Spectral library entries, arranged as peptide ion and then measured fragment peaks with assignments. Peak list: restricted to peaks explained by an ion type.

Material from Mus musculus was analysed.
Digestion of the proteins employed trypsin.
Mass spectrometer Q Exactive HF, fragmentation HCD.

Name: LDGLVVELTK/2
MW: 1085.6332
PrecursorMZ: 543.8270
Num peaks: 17
129.10 100 y1-H2O
130.09 27 y1-NH3
147.11 61 y1
201.12 87 a2
229.12 78 b2
248.16 47 y2
258.14 16 a3
270.18 32 GLV internal
286.14 84 b3
328.19 27 VVE internal
361.24 41 y3
443.25 22 VELT internal
490.29 26 y4
589.36 53 y5
688.43 41 y6
858.53 43 y8
973.56 21 y9
Estimated confidence: confident, 99%

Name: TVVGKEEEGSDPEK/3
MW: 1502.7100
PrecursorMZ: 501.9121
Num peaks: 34
129.10 49 y1-H2O
130.09 8 y1-NH3
147.11 12 y1
157.10 1 VG internal
173.13 100 a2
186.12 18 GK internal
199.11 8 PE-CO internal
201.12 14 b2
213.09 1 DP internal
227.10 14 PE internal
241.08 3 EE-H2O internal
258.15 8 y2-H2O
259.09 2 EE internal
276.16 7 y2
285.19 3 VGK internal
297.16 4 GKE-H2O internal
315.17 3 GKE internal
355.20 3 y3-H2O
373.21 56 y3
389.13 1 EGSD internal
414.24 8 VGKE internal
444.21 2 GKEE internal
488.24 3 y4
574.26 3 y10^2
602.77 4 y11^2
632.29 9 y6
652.31 2 y12^2
743.32 2 y7-H2O
761.33 7 y7
872.37 3 y8-H2O
890.38 8 y8
1001.41 4 y9-H2O
1019.42 12 y9
1204.53 2 y11
Estimated confidence: confident, 99%

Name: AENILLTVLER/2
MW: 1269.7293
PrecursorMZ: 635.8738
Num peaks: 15
173.09 34 a2
175.12 38 y1
201.09 46 b2
287.13 13 a3
315.13 54 b3
341.22 8 NIL internal
400.22 25 y3-NH3
417.25 9 y3
428.21 14 b4
516.31 13 y4
617.36 43 y5
730.45 74 y6
843.53 100 y7
956.62 16 y8
1070.66 19 y9
Estimated confidence: confident, 99%